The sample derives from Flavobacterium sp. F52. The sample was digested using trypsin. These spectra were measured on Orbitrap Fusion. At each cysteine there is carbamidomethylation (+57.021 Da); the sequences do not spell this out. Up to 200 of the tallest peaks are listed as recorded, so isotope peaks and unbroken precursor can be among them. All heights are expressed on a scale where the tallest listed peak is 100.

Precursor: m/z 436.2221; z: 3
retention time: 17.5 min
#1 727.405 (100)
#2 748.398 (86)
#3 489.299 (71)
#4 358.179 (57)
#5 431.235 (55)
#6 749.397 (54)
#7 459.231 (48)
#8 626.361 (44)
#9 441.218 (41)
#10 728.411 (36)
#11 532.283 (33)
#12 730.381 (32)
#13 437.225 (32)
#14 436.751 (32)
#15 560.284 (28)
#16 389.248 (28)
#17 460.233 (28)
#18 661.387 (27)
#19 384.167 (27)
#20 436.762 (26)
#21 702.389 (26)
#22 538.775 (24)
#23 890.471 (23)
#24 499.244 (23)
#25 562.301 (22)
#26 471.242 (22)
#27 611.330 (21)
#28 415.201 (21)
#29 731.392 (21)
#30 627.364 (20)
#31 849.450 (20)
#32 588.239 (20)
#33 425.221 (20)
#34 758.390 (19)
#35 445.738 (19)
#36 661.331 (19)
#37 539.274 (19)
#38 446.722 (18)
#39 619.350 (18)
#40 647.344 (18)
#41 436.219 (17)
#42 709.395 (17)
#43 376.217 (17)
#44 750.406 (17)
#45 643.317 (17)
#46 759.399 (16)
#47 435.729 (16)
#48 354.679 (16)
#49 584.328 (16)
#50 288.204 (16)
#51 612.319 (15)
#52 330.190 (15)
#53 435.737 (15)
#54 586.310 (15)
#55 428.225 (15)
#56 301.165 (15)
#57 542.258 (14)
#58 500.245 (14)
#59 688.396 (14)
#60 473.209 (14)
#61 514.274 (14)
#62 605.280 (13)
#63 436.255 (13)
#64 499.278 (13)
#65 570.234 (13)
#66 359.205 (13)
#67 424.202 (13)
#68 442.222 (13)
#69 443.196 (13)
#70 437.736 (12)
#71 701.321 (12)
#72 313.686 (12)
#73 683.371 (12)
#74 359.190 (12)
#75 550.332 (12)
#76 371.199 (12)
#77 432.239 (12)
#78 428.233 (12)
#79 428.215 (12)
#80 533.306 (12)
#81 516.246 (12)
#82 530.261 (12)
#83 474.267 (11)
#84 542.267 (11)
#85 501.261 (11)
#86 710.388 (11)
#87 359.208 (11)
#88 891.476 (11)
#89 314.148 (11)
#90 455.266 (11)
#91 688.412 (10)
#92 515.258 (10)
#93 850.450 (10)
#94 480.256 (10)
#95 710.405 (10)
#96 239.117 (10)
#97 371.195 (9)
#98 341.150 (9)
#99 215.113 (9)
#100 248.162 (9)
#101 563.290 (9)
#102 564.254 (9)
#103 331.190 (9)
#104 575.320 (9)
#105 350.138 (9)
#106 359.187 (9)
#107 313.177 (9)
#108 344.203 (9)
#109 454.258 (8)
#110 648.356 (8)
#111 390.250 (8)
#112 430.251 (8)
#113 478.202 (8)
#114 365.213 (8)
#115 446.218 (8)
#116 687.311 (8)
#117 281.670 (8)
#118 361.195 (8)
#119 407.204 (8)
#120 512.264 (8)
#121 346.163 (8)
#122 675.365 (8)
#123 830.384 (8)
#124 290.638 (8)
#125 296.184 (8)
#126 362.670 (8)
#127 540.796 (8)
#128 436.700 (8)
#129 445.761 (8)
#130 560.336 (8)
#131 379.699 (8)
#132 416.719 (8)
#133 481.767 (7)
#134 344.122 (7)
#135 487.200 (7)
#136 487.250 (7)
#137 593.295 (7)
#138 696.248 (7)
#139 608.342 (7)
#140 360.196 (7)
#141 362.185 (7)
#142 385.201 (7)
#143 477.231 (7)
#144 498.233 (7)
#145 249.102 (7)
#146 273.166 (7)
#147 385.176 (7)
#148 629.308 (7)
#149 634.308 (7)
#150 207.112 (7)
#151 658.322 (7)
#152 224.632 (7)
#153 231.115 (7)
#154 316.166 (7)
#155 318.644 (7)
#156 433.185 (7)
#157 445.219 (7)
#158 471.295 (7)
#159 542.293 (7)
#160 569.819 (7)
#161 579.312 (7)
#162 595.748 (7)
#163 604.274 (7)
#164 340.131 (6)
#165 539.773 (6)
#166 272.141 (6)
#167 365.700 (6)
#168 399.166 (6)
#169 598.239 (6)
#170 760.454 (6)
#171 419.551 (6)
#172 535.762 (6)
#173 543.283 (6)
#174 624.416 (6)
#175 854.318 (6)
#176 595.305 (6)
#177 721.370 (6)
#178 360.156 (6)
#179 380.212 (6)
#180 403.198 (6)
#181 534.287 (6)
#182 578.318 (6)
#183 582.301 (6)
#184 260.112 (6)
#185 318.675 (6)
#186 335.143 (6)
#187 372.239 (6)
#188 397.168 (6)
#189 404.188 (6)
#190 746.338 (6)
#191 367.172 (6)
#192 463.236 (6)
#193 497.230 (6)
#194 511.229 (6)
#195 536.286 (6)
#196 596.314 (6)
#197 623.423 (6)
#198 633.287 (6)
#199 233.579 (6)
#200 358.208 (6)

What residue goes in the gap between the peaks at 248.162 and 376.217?
The interval measures 128.055 and matches glutamine (Q), residue mass 128.059.

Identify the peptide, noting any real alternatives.
MVDAYTHIQTK (prob. 90%)

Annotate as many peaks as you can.
y6: 727.405
y4: 489.299
y5: 626.361
y6 isotope: 728.411
y9^2+: 538.775
y7: 890.471
y5 isotope: 627.364
y7^2+: 445.738
y9^2+ isotope: 539.274
prec^3+: 436.219
y6-H2O: 709.395
y3: 376.217
y5^2+: 313.686
y3-NH3: 359.190
b9^2+: 530.261
y6-NH3: 710.388
y7 isotope: 891.476
internal YTHI: 515.258
internal THIQ: 480.256
y6-H2O isotope: 710.405
y2: 248.162
y5-H2O: 608.342
b2: 231.115
y4-H2O: 471.295
y9^2+ 2nd isotope: 539.773
b4-H2O: 399.166
y3-H2O: 358.208